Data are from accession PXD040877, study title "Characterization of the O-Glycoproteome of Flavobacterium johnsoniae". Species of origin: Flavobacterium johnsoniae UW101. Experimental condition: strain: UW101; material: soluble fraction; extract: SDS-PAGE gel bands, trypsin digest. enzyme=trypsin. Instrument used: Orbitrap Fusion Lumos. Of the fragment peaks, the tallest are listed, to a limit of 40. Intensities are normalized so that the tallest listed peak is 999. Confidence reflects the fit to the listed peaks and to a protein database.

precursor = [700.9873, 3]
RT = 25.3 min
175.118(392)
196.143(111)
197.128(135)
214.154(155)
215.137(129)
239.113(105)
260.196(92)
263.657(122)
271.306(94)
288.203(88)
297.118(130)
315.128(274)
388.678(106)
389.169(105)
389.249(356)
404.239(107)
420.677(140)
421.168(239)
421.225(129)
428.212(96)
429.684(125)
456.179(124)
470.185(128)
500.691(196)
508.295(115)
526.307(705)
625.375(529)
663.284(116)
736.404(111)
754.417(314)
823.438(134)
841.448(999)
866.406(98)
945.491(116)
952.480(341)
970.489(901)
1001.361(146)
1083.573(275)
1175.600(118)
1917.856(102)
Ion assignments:
m/z 841.448: y7
m/z 970.489: y8
m/z 526.307: y4
m/z 625.375: y5
m/z 175.118: y1
m/z 389.249: y3
m/z 952.480: y8-H2O
m/z 754.417: y6
m/z 1083.573: y9
m/z 421.168: b7-NH3(2+)
m/z 500.691: b8-H2O(2+)
m/z 214.154: a2
m/z 1001.361: b8-NH3
m/z 420.677: b7-H2O(2+)
m/z 197.128: TL-H2O internal
m/z 823.438: y7-H2O
m/z 421.225: y7(2+)
m/z 215.137: TL internal
m/z 429.684: b7(2+)
m/z 263.657: y4(2+)
m/z 508.295: y4-H2O
m/z 736.404: y6-H2O
m/z 239.113: HT internal
m/z 288.203: y2
Best candidate: QLAHM[+15.9949]M[+15.9949]NC[+57.0215]LESEVHTLR
Est. probability: 99%
PTMs: oxidation on M5, oxidation on M6 and carbamidomethylation on C8 | Formula: C85H141N27O29S3 | Precursor mass error: -7.1 ppm | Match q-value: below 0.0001 | From protein: Carbamoyl-phosphate synthase, large subunit (carB, A5FNT7) | Residues the ladder does not order: Q1-N7